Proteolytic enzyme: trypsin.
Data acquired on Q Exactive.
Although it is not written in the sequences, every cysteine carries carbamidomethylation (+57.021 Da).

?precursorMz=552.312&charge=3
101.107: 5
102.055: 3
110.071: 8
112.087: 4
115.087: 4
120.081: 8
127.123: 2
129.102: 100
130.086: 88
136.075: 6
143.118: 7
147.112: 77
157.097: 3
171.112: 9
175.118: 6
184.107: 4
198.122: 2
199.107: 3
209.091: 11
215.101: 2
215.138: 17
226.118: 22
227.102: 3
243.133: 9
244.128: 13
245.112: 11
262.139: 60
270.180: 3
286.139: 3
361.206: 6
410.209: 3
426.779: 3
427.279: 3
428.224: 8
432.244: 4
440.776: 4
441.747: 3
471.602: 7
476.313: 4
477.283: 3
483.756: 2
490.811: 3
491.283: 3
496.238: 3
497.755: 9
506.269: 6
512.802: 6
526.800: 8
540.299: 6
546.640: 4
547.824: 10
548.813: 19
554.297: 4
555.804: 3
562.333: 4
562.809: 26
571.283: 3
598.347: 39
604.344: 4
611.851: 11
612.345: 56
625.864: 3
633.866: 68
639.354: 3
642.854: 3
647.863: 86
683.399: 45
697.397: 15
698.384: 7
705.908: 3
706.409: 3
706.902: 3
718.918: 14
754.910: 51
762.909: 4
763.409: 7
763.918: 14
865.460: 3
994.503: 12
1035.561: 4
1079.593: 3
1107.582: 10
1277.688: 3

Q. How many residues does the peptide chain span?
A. The peptide has 16 residues.

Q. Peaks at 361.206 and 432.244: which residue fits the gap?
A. With a residue mass of 71.037, alanine (A) matches the gap of 71.038.

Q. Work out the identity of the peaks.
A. y1 +K 147.112, y2 +D 262.139, y3 +V 361.206, y4 +A 432.244, y14++ 706.902, y14+++ 471.602, b2 +IE 243.133, b5 +GDR 571.283, b8++ +GAR 428.224, b10++ +VG 506.269, b11++ +L 562.809, b12++ +V 612.345, b13++ +A 647.863, b14++ +V 697.397, b15++ +D 754.910, y1-H2O 129.102, y1-NH3 130.086, y2-H2O 244.128, y2-NH3 245.112, y14-NH3++ 698.384, y15-NH3++ 762.909, b10-NH3 994.503, b10-NH3++ 497.755, b11-NH3 1107.582, b11-NH3++ 554.297, b13-NH3 1277.688, b13-NH3++ 639.354, a2 215.138, precursor-NH3+++ 546.640, int GL-CO 143.118, int VG 157.097, int GL 171.112, int VD 215.101, int VGL 270.180, int AVD 286.139, imm. K 101.107, imm. E 102.055, imm. R-NH3 112.087, y15-NH3++ isotope 763.409

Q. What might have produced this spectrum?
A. IEGDRGARVGLVAVDK (high)